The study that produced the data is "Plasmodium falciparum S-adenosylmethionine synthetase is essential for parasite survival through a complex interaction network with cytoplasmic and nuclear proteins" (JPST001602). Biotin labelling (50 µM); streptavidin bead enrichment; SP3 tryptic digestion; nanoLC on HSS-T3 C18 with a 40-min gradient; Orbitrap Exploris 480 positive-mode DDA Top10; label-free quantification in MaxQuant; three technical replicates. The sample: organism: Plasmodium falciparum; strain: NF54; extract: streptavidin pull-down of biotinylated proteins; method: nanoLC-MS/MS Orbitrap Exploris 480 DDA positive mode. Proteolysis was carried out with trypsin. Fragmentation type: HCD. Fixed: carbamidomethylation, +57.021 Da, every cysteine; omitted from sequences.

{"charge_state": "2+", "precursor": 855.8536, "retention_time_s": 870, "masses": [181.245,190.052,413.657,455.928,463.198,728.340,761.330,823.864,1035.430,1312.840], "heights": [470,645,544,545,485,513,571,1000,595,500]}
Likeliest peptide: (ac)-M(ox)EDNKEENCELNK
Estimated probability: 60%
Alternative assignments: another sequence or form 40%
Observed mass: 1709.693 Da
Matched peaks:
1035.430	y8
761.330	y12++
190.052	b1